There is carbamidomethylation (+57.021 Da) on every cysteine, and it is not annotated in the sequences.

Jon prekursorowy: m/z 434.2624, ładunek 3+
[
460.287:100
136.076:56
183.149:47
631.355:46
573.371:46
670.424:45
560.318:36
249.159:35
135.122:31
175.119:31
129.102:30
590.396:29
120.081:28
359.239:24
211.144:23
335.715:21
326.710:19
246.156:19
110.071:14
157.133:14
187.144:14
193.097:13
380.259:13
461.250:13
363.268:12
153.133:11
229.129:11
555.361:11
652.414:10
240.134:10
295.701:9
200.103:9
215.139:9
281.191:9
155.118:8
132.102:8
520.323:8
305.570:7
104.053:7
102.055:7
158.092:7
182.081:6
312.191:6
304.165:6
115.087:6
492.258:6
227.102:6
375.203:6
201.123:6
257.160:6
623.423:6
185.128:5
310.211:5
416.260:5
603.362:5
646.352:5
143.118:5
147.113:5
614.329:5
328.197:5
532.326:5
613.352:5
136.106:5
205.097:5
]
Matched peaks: b2-H2O^2+ at 120.081, internal IA-CO at 157.133, y1-NH3 at 158.092, y1 at 175.119, internal PL-CO at 183.149, internal IA at 185.128, internal LT-CO at 187.144, internal FG at 205.097, internal PL at 211.144, internal LT at 215.139, y2-NH3 at 229.129, b2-NH3 at 240.134, y2 at 246.156, b2 at 257.160, internal FGV at 304.165, internal PLT at 312.191, y6-H2O^2+ at 326.710, y6^2+ at 335.715, y3 at 359.239, internal FGVA at 375.203, y4 at 460.287, b4 at 461.250, a5 at 532.326, y5-H2O at 555.361, b5 at 560.318, y5 at 573.371, a6 at 603.362, b6-NH3 at 614.329, b6 at 631.355, y6-H2O at 652.414, y6 at 670.424
Proposed sequence: KQFGVAPLTIAR
How sure: 0.99
Next best: none found
PTMs: none
Monoisotopic mass: 1299.7663 Da
Explained intensity: 61%
Cleavages seen: 9 of 11
Taxon: Mus musculus
Peptide ends: one end was not made by the enzyme
Residues whose order the peaks leave open: K1-Q2, F3-G4

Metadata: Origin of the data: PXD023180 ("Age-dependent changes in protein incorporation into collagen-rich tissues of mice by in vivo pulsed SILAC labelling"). This one is from Mus musculus. Conditions of this sample: treatment: pulsed SILAC heavy lysine diet. Peptides were produced with trypsin as the protease. Fragmentation: HCD.